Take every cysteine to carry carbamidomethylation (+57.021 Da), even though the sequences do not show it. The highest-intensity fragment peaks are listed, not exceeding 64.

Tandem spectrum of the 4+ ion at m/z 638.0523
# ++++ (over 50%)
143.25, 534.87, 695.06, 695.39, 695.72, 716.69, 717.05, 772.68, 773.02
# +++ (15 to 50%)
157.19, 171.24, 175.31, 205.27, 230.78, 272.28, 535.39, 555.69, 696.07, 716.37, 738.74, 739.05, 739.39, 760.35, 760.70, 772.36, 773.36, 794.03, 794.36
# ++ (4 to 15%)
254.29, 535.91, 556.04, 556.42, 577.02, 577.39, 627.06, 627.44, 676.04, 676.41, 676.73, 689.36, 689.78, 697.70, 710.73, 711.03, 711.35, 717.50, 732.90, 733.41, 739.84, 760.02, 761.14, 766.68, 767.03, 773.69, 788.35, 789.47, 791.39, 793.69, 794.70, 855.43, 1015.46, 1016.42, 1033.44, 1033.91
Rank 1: GITMGFVDLM[+15.9949]REDHVEQDRER
ID confidence: 0.65
Competing matches: GITM[+15.9949]GFVDLMREDHVEQDRER [0.25]
The fragments leave the site open.
Peak labels for the first candidate:
- a2+, 143.25
- y1-H2O+, 157.19
- b2+, 171.24
- y1+, 175.31
- y3++ or b5++, 230.78
- b3+, 272.28
- y8++, 534.87
- y16+++ or b18+++, 697.70
- y17+++, 716.69
- y18+++, 760.35
- y19+++, 794.03

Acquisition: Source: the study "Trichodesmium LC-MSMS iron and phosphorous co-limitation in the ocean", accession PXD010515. The sample is from Trichodesmium erythraeum IMS101. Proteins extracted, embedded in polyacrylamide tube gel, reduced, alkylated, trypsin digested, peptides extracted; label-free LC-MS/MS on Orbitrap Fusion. Experimental condition: strain: IMS101. Proteins were digested with trypsin. Source instrument: Orbitrap Fusion. Expect fragment mass errors of up to 0.5 m/z.